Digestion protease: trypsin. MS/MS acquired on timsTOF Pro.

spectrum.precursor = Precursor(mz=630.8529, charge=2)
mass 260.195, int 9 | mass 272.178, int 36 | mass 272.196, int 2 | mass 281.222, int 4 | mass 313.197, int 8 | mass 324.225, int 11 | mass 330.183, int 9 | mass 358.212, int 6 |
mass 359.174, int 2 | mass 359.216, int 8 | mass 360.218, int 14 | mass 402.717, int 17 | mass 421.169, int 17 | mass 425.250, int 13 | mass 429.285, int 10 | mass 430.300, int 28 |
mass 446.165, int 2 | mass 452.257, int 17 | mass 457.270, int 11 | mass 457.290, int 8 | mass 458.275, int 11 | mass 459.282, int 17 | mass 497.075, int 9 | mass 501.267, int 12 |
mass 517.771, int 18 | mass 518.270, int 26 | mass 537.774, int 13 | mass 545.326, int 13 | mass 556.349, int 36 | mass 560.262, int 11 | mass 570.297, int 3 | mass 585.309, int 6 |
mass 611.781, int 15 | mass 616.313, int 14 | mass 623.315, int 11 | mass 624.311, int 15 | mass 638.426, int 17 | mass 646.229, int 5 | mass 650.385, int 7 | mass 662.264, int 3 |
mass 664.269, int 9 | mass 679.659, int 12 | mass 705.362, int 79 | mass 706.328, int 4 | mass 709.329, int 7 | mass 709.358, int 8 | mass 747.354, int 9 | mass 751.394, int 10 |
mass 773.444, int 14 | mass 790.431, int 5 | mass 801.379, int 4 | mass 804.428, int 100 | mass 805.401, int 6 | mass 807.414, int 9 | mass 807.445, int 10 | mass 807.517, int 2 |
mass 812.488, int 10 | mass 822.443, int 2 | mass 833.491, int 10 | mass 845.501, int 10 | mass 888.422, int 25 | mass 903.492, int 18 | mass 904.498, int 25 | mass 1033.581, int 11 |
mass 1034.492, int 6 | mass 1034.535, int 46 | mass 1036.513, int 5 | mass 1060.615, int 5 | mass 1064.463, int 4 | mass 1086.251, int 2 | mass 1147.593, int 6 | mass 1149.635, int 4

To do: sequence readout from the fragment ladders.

The 2+ precursor ion, m/z 630.8529, has neutral mass 1259.691 Da.

Take water plus a proton (19.018) as the start and read the y series from the C-terminus:
y2 260.195: +241.177 = possibly K + L/I
y4 430.300: +170.105 = possibly A + V, or G + L/I
y5 545.326: +115.026 = D
y6 705.362: +160.036 = C(+57.02)
y7 804.428: +99.066 = V
y8 903.492: +99.064 = V
y9 1034.535: +131.043 = M
From the last y ion up to MH+: 226.16 = a gap consistent with L/I + L/I

b series, N-terminal residue first, counted from a proton (1.007):
b 358.212: +357.205 = a gap (residues unknown)
b 457.290: +99.078 = V
b 556.349: +99.059 = V
b 888.422: +332.073 = a gap (residues unknown)
What is left from the last b ion to MH+ less water: 354.27 = a gap (residues unknown)

Between the cleavages of b 888.422 and y 430.300, by the precursor mass: 57.02 = G
Between the cleavages of b 888.422 and y 260.195, by the precursor mass: 113.09 = L/I

Sequence with mass gaps: {226.16}MVVC(cam)DGL{241.177}. Leu and Ile weigh the same, so both are written L.

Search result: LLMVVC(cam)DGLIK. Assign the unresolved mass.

- LL: calculated 226.168, observed 226.16
- IK: calculated 241.179, observed 241.177
The peptide's calculated mass is 1259.698 Da.

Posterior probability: 99%
Fragment ions:
mz,ion
260.195,y2
430.300,y4
545.326,y5
705.362,y6
804.428,y7
402.717,y7 2+
903.492,y8
452.257,y8 2+
1034.535,y9
517.771,y9 2+
358.212,b3
457.290,b4
556.349,b5
888.422,b8
429.285,a4
330.183,MVV internal
359.174,VVC(cam) internal